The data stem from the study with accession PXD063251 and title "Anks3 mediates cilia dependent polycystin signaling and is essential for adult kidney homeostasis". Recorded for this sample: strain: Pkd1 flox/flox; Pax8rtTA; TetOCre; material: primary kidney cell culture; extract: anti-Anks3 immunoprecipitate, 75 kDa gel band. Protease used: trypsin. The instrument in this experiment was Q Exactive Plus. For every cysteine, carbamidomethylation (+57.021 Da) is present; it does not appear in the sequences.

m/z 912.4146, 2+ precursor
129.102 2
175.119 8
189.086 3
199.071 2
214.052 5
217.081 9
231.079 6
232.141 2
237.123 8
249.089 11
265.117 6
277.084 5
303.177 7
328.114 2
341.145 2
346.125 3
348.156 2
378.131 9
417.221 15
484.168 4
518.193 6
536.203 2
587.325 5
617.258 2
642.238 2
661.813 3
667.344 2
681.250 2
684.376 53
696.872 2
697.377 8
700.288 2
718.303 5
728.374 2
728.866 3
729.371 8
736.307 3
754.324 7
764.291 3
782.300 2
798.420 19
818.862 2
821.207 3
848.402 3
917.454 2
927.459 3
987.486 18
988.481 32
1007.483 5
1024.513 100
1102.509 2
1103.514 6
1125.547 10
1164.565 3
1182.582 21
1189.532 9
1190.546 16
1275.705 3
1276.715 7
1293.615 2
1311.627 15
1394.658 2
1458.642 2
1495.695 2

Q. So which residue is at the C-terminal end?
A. R, that is, arginine.

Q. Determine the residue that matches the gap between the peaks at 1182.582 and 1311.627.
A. They sit 129.045 apart, and that matches glutamate (E) (residue mass 129.043).

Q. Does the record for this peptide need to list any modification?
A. Yes, modified as follows: oxidation on M4.

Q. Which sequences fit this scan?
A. TYTM[+15.9949]EGTPENPGINQR
Estimated confidence: firm
Competing matches: n/a

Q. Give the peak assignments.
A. 175.119 is y1; 231.079 is int TM[+15.9949]-H2O; 237.123 is a2; 249.089 is int TM[+15.9949]; 265.117 is b2; 277.084 is int M[+15.9949]E; 303.177 is y2; 341.145 is int PEN; 348.156 is b3-H2O; 378.131 is int TM[+15.9949]E; 417.221 is y3; 587.325 is y5; 642.238 is b5; 667.344 is y6-NH3; 681.250 is b6-H2O; 684.376 is y6; 736.307 is b7-CH4SO; 782.300 is b7-H2O; 798.420 is y7; 927.459 is y8; 1007.483 is y9-NH3; 1024.513 is y9; 1125.547 is y10; 1164.565 is y11-H2O; 1182.582 is y11; 1293.615 is y12-H2O; 1311.627 is y12; 1394.658 is y13-CH4SO; 1458.642 is y13

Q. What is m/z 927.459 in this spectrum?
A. It is y8 at m/z 927.459: the last 8 residues (ENPGINQR), charge 1+.